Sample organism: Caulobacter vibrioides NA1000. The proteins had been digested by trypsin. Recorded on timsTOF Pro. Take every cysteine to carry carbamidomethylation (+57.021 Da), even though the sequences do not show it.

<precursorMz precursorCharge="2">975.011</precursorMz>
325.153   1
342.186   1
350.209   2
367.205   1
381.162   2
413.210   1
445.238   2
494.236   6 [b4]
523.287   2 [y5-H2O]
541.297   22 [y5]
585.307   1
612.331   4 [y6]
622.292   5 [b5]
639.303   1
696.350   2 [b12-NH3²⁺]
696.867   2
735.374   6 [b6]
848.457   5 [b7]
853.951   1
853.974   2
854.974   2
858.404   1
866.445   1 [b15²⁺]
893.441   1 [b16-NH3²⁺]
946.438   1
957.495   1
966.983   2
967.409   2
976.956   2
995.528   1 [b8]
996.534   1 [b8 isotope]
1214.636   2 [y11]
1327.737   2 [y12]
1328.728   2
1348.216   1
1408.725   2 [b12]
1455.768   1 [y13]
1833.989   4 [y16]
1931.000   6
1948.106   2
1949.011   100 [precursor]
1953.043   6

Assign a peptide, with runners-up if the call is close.
1) DQHLQILFDQVAPPEAK (99%)

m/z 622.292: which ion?
That's b5 at m/z 622.292, in other words the first 5 residues (DQHLQ), charge 1+.

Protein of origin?
Uncharacterized protein (CCNA_01135, A0A0H3C776), residues 85 to 101.

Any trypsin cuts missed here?
None present.

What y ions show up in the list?
y5, y6, y11, y12, y13 and y16.